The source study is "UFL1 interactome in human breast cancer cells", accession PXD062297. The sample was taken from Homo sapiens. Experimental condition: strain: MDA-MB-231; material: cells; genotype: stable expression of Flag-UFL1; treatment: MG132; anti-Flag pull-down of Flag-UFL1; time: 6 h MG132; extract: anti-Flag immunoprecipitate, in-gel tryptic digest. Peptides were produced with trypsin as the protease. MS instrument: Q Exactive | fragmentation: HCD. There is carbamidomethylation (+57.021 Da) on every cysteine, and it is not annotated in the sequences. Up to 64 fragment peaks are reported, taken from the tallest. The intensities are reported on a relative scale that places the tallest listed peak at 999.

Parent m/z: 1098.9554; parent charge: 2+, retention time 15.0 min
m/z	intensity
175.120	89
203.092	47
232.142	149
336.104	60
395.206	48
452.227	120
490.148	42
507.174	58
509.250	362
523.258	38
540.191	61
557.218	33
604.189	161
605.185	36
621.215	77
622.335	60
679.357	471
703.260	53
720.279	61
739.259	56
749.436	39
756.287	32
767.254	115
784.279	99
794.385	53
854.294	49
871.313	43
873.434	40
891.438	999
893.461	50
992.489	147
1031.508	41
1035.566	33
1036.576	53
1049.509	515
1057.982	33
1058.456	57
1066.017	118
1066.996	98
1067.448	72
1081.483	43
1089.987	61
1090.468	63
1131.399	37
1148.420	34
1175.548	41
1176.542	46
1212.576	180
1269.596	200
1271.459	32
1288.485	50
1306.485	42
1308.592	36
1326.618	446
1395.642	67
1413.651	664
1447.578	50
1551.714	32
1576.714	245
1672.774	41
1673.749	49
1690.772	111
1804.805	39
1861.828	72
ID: MGM(ox)GNNYSGGYGTPDGLGGYGR, 65%; M(ox)GMGNNYSGGYGTPDGLGGYGR, 20%
Protein match: Heterogeneous nuclear ribonucleoprotein H3 (HNRNPH3, P31942)
Labelled peaks for the first candidate:
- y1, 175.120
- y2, 232.142
- b3, 336.104
- y3, 395.206
- y4, 452.227
- b5-NH3, 490.148
- b5, 507.174
- y5, 509.250
- b6-CH4SO, 557.218
- b6-NH3, 604.189
- b6, 621.215
- y6, 622.335
- y7, 679.357
- b7-CH4SO, 720.279
- a7, 756.287
- b7-NH3, 767.254
- b7, 784.279
- y8, 794.385
- b8-NH3, 854.294
- b8, 871.313
- y9-H2O, 873.434
- y9, 891.438
- y10, 992.489
- y11, 1049.509
- b11-NH3, 1131.399
- b11, 1148.420
- y12, 1212.576
- y13, 1269.596
- b13-H2O, 1288.485
- b13, 1306.485
- y14, 1326.618
- y15-H2O, 1395.642
- y15, 1413.651
- y16, 1576.714
- y17, 1690.772
- y18, 1804.805
- y19, 1861.828